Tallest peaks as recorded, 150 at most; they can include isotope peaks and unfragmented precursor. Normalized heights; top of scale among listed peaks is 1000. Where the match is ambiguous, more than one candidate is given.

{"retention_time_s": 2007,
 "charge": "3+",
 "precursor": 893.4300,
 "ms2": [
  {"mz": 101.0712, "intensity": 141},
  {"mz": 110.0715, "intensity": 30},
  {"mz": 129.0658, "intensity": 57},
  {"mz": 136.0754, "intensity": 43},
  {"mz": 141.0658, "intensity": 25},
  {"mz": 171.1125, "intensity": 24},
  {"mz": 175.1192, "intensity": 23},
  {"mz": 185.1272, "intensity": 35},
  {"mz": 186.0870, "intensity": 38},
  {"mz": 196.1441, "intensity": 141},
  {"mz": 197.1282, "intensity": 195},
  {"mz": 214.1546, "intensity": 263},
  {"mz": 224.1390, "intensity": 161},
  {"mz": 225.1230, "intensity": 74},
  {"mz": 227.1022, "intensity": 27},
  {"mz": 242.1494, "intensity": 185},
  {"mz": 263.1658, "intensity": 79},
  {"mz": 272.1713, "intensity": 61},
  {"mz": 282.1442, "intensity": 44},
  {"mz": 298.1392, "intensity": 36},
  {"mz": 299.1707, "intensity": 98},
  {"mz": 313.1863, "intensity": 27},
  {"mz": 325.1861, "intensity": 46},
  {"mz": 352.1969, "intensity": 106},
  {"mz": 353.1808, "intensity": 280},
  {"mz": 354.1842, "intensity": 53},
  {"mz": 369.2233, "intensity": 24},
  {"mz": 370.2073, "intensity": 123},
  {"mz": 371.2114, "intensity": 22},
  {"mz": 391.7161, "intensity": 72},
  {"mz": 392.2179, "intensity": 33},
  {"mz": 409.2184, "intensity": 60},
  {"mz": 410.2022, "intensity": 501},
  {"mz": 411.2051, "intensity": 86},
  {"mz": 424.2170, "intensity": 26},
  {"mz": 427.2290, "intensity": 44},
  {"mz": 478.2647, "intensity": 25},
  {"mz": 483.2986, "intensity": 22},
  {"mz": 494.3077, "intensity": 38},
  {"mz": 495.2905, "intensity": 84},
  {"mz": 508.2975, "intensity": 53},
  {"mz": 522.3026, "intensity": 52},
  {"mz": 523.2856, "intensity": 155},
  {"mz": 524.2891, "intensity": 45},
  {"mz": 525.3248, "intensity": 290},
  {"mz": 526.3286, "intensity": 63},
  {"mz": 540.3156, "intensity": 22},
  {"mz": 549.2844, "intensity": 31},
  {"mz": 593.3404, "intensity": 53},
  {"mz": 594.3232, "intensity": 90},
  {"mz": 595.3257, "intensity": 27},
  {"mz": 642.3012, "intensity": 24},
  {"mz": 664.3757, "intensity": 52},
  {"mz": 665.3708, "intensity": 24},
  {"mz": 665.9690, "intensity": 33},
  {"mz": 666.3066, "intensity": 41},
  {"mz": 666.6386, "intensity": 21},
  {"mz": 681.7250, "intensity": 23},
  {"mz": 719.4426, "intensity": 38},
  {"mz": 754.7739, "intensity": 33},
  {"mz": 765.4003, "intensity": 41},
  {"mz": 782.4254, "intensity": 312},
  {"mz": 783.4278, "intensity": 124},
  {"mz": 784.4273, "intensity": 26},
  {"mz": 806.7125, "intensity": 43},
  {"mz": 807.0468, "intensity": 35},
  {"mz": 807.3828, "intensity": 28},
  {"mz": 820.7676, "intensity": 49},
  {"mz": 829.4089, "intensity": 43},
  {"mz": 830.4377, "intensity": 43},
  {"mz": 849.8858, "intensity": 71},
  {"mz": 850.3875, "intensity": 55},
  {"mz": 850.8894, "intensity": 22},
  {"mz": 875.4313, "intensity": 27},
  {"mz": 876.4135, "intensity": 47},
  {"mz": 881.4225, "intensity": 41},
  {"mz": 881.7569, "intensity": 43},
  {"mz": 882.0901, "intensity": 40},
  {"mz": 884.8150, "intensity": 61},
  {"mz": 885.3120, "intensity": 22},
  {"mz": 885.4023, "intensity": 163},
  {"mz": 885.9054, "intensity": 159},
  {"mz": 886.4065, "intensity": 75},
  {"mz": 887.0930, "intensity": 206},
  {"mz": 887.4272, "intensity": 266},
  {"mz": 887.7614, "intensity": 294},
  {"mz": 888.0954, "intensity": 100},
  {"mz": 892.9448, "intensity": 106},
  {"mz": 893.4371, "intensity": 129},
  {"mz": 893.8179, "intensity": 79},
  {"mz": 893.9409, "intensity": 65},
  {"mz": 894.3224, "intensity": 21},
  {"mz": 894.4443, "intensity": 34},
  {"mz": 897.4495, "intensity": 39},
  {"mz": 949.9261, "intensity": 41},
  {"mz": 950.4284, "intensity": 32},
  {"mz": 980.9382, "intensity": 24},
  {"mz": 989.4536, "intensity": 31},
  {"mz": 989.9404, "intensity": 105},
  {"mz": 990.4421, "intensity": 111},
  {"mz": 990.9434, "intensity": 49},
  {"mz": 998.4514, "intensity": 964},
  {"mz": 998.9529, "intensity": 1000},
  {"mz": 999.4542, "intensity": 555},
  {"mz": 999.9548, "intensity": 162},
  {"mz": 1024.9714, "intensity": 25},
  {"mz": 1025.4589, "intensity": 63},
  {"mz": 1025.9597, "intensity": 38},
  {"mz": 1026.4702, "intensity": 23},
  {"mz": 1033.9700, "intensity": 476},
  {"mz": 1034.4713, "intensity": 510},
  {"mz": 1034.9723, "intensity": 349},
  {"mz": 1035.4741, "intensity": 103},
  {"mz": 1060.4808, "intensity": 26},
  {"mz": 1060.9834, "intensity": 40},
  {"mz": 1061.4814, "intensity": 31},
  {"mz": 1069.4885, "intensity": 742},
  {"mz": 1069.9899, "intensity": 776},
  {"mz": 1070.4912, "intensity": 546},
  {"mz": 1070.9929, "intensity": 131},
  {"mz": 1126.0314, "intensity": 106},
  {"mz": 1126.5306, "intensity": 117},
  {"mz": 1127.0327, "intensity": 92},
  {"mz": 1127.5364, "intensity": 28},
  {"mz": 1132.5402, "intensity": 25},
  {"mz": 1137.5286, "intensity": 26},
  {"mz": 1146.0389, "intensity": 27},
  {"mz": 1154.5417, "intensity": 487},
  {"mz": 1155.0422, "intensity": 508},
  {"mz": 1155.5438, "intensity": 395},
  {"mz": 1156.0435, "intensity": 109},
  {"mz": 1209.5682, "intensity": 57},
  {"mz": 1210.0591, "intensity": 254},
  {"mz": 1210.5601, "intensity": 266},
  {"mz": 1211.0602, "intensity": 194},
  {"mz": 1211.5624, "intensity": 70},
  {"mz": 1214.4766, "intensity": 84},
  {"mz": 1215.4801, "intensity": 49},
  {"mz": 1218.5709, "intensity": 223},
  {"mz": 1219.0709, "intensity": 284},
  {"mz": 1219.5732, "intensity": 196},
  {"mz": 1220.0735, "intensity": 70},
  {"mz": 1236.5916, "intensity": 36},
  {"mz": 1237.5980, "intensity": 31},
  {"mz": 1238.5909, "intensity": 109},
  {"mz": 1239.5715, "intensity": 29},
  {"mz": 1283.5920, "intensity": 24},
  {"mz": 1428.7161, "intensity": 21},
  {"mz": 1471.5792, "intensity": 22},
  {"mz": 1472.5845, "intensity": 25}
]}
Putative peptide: QLQGLAAPEAGTQEEQEDQEPRPR via the M+1 peak (90%)
Modifications: none
Chemical formula: C110H177N35O43
Bond coverage: 16 of 23
Organism: Homo sapiens
Neutral mass: 2677.268 Da (M+1 peak)
Labelled peaks:
101.07 → a1
129.07 → int AG
171.11 → int GL
175.12 → y1
185.13 → int LA
186.09 → int QG
214.15 → a2
224.14 → b2-H2O
225.12 → b2-NH3
227.10 → int PE
242.15 → b2
263.17 → y4 2+
272.17 → y2
298.14 → int APE
299.17 → int LQG
313.19 → int GLAA
352.20 → b3-H2O
353.18 → b3-NH3
354.18 → b3-NH3 isotope
370.21 → b3
371.21 → b3 isotope
391.72 → y6 2+
392.22 → y6 2+ isotope
409.22 → b4-H2O
410.20 → b4-NH3
411.21 → b4-NH3 isotope
427.23 → b4
508.30 → y4-NH3
522.30 → b5-H2O
523.29 → b5-NH3
524.29 → b5-NH3 isotope
525.32 → y4
526.33 → y4 isotope
540.32 → b5
593.34 → b6-H2O
594.32 → b6-NH3
595.33 → b6-NH3 isotope
642.30 → y10 2+
664.38 → b7-H2O
765.40 → y6-NH3
782.43 → y6
783.43 → y6 isotope
784.43 → y6 2nd isotope
849.89 → y14 2+
850.39 → y14 2+ isotope
850.89 → y14 2+ 2nd isotope
885.40 → y15 2+
885.91 → y15 2+ isotope
886.41 → y15 2+ 2nd isotope
887.09 → precursor-H2O 3+
887.43 → precursor-H2O 3+ isotope
887.76 → precursor-H2O 3+ 2nd isotope
888.10 → precursor-H2O 3+ 3rd isotope
897.45 → y7
949.93 → y16 2+
950.43 → y16 2+ isotope
989.45 → y17-H2O 2+
989.94 → y17-NH3 2+
990.44 → y17-NH3 2+ isotope
990.94 → y17-NH3 2+ 2nd isotope
998.45 → y17 2+
998.95 → y17 2+ isotope
999.45 → y17 2+ 2nd isotope
999.95 → y17 2+ 3rd isotope
1024.97 → y18-H2O 2+
1025.46 → y18-NH3 2+
1025.96 → y18-NH3 2+ isotope
1026.47 → y18-NH3 2+ 2nd isotope
1033.97 → y18 2+
1034.47 → y18 2+ isotope
1034.97 → y18 2+ 2nd isotope
1035.47 → y18 2+ 3rd isotope
1060.48 → y19-H2O 2+
1060.98 → y19-NH3 2+
1061.48 → y19-NH3 2+ isotope
1069.49 → y19 2+
1069.99 → y19 2+ isotope
1070.49 → y19 2+ 2nd isotope
1070.99 → y19 2+ 3rd isotope
1126.03 → y20 2+
1126.53 → y20 2+ isotope
1127.03 → y20 2+ 2nd isotope
1127.54 → y20 2+ 3rd isotope
1137.53 → y9-NH3
1154.54 → y9
1155.54 → y9 isotope
1209.57 → y22-H2O 2+
1210.06 → y22-NH3 2+
1210.56 → y22-NH3 2+ isotope
1211.06 → y22-NH3 2+ 2nd isotope
1211.56 → y22-NH3 2+ 3rd isotope
1218.57 → y22 2+
1219.07 → y22 2+ isotope
1219.57 → y22 2+ 2nd isotope
1220.07 → y22 2+ 3rd isotope
1283.59 → y10

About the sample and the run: Sample source (organism): Homo sapiens. Conditions of this sample: strain: HEK293; material: cells; extract: total proteome; method: SILAC labelling; fraction: 06. The protein sample was treated with trypsin for digestion. Precursor fragmentation: HCD.